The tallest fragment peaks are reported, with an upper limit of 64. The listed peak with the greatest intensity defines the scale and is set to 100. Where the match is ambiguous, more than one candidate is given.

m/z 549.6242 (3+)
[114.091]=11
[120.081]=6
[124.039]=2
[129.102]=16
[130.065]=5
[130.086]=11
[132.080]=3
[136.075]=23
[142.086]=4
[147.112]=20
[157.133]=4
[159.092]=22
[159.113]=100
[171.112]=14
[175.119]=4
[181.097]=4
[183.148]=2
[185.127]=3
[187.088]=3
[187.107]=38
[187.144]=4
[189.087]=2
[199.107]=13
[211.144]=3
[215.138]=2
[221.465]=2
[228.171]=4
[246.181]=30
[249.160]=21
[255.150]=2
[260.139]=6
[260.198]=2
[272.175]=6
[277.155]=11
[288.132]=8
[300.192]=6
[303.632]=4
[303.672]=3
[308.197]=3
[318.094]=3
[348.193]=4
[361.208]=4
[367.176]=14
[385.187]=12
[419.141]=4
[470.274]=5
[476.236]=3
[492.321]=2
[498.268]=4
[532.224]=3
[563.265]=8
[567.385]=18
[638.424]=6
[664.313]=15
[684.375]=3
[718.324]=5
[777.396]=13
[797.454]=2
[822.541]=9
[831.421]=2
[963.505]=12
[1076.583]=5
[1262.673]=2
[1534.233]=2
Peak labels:
ion	m/z
y1-H2O	129.102
y1-NH3	130.086
y1	147.112
immonium W	159.092
a2	159.113
internal PT-CO	171.112
internal PT-H2O	181.097
b2	187.107
internal LT-CO	187.144
internal TS	189.087
internal PT	199.107
internal LT	215.138
y2-H2O	228.171
y2	246.181
internal TW-CO	260.139
internal TW	288.132
internal LK[Carboxymethyl]	300.192
internal SDD	318.094
y3	361.208
internal PTW-H2O	367.176
internal PTW	385.187
internal TSDD	419.141
y4	476.236
internal PTWL	498.268
y5	563.265
y6	664.313
b6	684.375
y7	777.396
internal PTWLK[Carboxymethyl]L	797.454
y8	963.505
y9	1076.583
y10	1262.673
Top hit: SVPTWLK[Carboxymethyl]LTSDDVK, likely, 75%
Observed mass: 1645.851 Da

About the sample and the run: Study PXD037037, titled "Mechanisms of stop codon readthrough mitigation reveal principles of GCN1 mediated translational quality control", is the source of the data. Organisms in this study: Caenorhabditis elegans and Homo sapiens. Proteolytic enzyme: trypsin. Acquired on Q Exactive HF with HCD.